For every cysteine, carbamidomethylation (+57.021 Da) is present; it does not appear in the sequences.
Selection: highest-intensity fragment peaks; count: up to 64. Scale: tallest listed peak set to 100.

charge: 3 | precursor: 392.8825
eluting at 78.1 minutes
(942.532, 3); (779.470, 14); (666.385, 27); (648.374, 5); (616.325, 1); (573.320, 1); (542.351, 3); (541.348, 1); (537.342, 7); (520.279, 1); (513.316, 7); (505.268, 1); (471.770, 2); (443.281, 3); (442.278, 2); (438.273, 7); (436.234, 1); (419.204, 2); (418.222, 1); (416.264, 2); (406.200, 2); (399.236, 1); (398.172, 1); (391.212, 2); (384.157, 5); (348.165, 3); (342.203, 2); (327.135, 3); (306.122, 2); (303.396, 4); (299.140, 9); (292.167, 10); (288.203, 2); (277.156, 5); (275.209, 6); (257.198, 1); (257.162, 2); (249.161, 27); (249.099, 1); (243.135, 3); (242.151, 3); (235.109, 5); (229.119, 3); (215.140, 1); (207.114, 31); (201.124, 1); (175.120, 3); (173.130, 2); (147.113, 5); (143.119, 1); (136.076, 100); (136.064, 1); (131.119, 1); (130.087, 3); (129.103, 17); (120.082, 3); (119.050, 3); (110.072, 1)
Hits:
#1 AYYIEVYKK: 99%
Chemical formula: C58H85N11O15
Backbone bonds with an ion: 7 of 8
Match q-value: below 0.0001
Source protein: Acyl-CoA binding protein 6, isoform A (Acbp6, Q9VS21)
Residues: 68-76
Species: Drosophila melanogaster
Neutral mass: 1175.626 Da
Order not shown by the fragments: A1-Y2
Interpreted peaks:
129.10 y1-H2O+
130.09 y1-NH3+
136.08 imm. Y
147.11 y1+
201.12 int. EV-CO
207.11 a2+
215.14 int. IE-CO
229.12 int. EV
235.11 b2+
243.14 int. IE
249.16 int. YI-CO
257.20 y2-H2O+
275.21 y2+
277.16 int. YI
292.17 int. YK
299.14 int. YY-CO
327.14 int. YY
342.20 int. IEV
398.17 b3+
406.20 int. YIE
438.27 y3+
471.77 y7++
505.27 int. YIEV
520.28 int. EVYK
537.34 y4+
648.37 y5-H2O+
666.39 y5+
779.47 y6+
942.53 y7+

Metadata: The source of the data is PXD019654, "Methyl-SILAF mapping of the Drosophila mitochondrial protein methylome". The sample material stems from Drosophila melanogaster. Protein digestion was performed with trypsin. Frag. method: HCD.